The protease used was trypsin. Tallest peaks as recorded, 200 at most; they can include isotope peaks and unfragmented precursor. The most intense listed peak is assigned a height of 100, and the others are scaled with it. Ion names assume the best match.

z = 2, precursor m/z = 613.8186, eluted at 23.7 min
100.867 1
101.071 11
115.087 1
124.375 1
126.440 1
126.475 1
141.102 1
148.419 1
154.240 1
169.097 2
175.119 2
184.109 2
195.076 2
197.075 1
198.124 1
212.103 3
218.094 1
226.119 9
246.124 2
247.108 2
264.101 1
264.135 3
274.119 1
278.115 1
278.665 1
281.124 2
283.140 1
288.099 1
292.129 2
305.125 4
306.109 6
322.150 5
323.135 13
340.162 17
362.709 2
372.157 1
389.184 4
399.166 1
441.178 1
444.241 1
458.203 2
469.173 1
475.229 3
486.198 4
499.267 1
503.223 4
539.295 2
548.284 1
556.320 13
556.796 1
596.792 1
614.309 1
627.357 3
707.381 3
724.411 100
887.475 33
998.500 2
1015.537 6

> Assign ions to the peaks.
y1+ +R (175.119), y5+ (556.320), y5++ (278.665), y6+ +A (627.357), y7+ +P (724.411), y7++ (362.709), y8+ +Y (887.475), y8++ (444.241), y9+ +Q (1015.537), y10++ +P (556.796), b2+ +NP (212.103), b3+ +Q (340.162), b4+ +Y (503.223), y5-NH3+ (539.295), y7-NH3+ (707.381), y9-NH3+ (998.500), y10-NH3++ (548.284), b2-NH3+ (195.076), b3-H2O+ (322.150), b3-NH3+ (323.135), b4-NH3+ (486.198), a2+ (184.109), a4+ (475.229), int(PA-CO) (141.102), int(PA) (169.097), int(PQ-CO) (198.124), int(PQ) (226.119), int(QY-CO) (264.135), int(PAN) (283.140), int(QY) (292.129), int(PQY) (389.184), Q immonium (101.071)

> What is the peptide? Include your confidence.
NPQYPAPANVR (confidence 0.99)

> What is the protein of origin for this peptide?
BTB domain transcription factor (SMACR_00291, A0A8S9A470), residues 265 to 275.

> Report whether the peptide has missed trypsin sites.
No site was missed.

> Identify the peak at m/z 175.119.
m/z 175.119 is due to y1+, that is, the last residue (R), charge 1+.